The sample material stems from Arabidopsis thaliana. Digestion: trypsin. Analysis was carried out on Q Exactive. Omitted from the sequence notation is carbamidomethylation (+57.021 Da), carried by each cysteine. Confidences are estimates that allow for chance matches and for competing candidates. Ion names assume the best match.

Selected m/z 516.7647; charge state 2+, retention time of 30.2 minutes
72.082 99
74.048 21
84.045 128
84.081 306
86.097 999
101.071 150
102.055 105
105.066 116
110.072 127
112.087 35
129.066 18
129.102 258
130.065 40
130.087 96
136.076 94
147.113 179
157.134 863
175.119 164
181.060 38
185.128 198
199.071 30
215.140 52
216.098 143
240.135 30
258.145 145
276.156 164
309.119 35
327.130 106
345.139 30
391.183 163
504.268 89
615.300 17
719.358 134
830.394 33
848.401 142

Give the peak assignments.
84.045 = E-H2O immonium, 84.081 = K-NH3 immonium, 86.097 = L/I immonium, 101.071 = Q immonium, 102.055 = E immonium, 129.102 = y1-H2O+, 130.087 = y1-NH3+, 147.113 = y1+, 157.134 = a2+, 185.128 = b2+, 216.098 = int SQ, 258.145 = y2-H2O+, 276.156 = y2+, 327.130 = int ESQ-H2O, 345.139 = int ESQ, 391.183 = y3+, 504.268 = y4+, 615.300 = y5-NH3+, 719.358 = y6+, 830.394 = y7-H2O+, 848.401 = y7+

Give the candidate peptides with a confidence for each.
ALESQIDEK
Conf.: very high
Other candidates: none

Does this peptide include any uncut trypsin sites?
Zero.